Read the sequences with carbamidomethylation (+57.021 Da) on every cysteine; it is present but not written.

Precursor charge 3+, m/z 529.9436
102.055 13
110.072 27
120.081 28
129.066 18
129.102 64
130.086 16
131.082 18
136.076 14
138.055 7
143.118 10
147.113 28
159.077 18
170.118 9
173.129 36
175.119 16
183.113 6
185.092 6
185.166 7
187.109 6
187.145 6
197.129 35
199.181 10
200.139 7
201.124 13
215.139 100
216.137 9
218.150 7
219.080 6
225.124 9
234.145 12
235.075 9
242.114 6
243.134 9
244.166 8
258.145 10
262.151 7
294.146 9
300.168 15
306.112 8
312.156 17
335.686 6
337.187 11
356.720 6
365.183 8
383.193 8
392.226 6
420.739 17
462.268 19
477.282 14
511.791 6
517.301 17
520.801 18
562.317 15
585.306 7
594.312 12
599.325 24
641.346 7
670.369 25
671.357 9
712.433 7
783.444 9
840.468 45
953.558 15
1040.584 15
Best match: EISAM(+15.99)SLGLAHSLSR (prob. 99%)
PTMs: oxidation on M5; Theoretical neutral mass: 1586.8086 Da; Precursor mass error: +0.2 ppm; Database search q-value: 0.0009; Neutral mass: 1586.809 Da; Order not shown by the fragments: E1-I2, S3-A4, S12-L13
Peak identities: 102.055 (a1), 110.072 (H immonium), 131.082 (internal-SA-CO), 159.077 (internal-SA), 173.129 (internal-IS-CO), 175.119 (y1), 183.113 (internal-IS-H2O), 201.124 (internal-IS), 215.139 (a2), 219.080 (internal-AM(+15.99)), 225.124 (b2-H2O), 235.075 (internal-M(+15.99)S), 243.134 (b2), 258.145 (internal-SLG), 262.151 (y2), 300.168 (y5²⁺), 306.112 (internal-SAM(+15.99)), 312.156 (b3-H2O), 335.686 (y6²⁺), 383.193 (b4-H2O), 392.226 (y7²⁺), 420.739 (y8²⁺), 462.268 (y4), 477.282 (y9²⁺), 511.791 (y10-H2O²⁺), 520.801 (y10²⁺), 562.317 (y11-CH4SO²⁺), 585.306 (y11-H2O²⁺), 594.312 (y11²⁺), 599.325 (y5), 670.369 (y6), 783.444 (y7), 840.468 (y8), 953.558 (y9), 1040.584 (y10)

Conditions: The proteins were cleaved with trypsin. MS instrument: Q Exactive HF.